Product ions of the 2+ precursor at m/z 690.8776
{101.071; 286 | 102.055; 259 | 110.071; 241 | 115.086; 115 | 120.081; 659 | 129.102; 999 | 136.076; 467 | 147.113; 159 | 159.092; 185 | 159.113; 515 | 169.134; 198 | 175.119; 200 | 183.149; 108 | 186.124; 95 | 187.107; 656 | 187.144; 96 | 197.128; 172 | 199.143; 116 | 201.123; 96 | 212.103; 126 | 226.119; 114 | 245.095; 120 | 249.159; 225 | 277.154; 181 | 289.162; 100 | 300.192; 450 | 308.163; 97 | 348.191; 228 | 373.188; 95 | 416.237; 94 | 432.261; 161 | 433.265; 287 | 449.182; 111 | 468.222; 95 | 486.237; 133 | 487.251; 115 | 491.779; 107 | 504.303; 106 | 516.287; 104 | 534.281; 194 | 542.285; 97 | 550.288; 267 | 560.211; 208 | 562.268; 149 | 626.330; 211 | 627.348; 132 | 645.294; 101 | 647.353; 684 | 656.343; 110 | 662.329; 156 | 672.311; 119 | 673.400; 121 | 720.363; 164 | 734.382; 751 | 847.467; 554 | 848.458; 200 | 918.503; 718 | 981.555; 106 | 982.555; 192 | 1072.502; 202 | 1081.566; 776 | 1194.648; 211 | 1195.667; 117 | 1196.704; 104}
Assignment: SVIYALSPFQQK
Match confidence: high
PTMs: none | Chemical formula: C65H101N15O18 | Monoisotopic mass: 1379.7449 Da | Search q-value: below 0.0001
What each peak is: 129.102: y1-H2O | 1081.566: y9 | 734.382: y6 | 918.503: y8 | 647.353: y5 | 120.081: imm F | 187.107: b2 | 847.467: y7 | 159.113: a2 | 136.076: imm Y | 300.192: b3 | 101.071: imm Q | 348.191: int. IYA | 249.159: int. IY-CO | 1194.648: y10 | 277.154: int. IY | 147.113: y1 | 201.123: int. LS | 373.188: int. PFQ

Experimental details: Sample conditions: material: tempeh; extract: SDS lysate, S-Trap tryptic peptides. Digestion: trypsin. The mass spectrometer used was Orbitrap Exploris 480, with HCD as the fragmentation method.